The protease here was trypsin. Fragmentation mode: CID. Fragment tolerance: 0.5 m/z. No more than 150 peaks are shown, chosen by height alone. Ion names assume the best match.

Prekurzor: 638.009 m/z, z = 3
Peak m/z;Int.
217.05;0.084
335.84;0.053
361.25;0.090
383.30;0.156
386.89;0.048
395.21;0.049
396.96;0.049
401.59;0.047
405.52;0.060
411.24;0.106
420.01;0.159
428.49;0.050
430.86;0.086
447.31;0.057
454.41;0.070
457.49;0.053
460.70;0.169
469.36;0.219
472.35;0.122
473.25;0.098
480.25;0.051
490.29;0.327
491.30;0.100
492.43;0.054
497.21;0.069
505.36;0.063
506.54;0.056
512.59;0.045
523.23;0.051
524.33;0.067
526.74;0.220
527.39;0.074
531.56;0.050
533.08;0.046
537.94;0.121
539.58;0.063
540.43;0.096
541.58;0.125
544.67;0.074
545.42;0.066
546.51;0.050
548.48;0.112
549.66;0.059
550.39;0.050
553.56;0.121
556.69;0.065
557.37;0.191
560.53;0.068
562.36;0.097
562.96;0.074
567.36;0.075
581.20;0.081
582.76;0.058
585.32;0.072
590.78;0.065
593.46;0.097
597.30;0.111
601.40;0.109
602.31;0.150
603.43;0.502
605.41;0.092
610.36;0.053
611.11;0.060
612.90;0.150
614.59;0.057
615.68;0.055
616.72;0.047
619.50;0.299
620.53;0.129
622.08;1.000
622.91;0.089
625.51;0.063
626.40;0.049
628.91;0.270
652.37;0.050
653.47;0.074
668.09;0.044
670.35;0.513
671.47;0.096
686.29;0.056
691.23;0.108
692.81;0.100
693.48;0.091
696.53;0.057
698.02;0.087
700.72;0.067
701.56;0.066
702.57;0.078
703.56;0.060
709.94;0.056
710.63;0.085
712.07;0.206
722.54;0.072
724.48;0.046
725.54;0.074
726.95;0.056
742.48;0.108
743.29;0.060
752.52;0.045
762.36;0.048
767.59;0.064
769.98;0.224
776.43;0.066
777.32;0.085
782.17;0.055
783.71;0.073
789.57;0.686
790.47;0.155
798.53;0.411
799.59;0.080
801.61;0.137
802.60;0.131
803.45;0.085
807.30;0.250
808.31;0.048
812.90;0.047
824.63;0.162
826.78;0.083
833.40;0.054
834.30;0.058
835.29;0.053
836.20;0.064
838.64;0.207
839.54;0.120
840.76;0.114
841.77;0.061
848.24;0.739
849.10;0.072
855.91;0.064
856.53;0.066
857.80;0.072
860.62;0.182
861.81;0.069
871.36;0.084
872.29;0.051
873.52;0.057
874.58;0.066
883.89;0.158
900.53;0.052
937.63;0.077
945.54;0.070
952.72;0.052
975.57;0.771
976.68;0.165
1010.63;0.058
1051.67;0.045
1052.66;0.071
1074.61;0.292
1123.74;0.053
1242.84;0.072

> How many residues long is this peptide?
17 amino acid residues.

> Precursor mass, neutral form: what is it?
With 1.00728 as the proton mass, (m/z − 1.00728) × 3 = 1911.005 Da.

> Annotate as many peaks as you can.
y3+ +TLK (361.25) | y4+ +E (490.29) | y5+ +L (603.43) | y6+ +W (789.57) | y7+ +A (860.62) | y7++ (430.86) | y8+ +D (975.57) | y9+ +V (1074.61) | y9++ (537.94) | y11+ +PA (1242.84) | y11++ (622.08) | b6+ (670.35) | b8+ +PA (838.64) | b8++ (420.01) | b9+ +V (937.63) | b9++ (469.36) | b10+ +D (1052.66) | b10++ (526.74) | b11+ +A (1123.74) | b11++ (562.36) | b13++ +WL (712.07) | b16++ +ETL (883.89) | y4-H2O+ (472.35) | b11-H2O++ (553.56) | y4+ isotope (491.30) | b6+ isotope (671.47) | y6+ isotope (790.47) | b8+ isotope (839.54) | y7+ isotope (861.81) | y8+ isotope (976.68)

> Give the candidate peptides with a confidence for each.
{"IKNEGQPAVDAWLETLK": "confident"}

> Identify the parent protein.
Oligopeptidase F (pepF, A0A0H3KGB8), residues 538 to 554.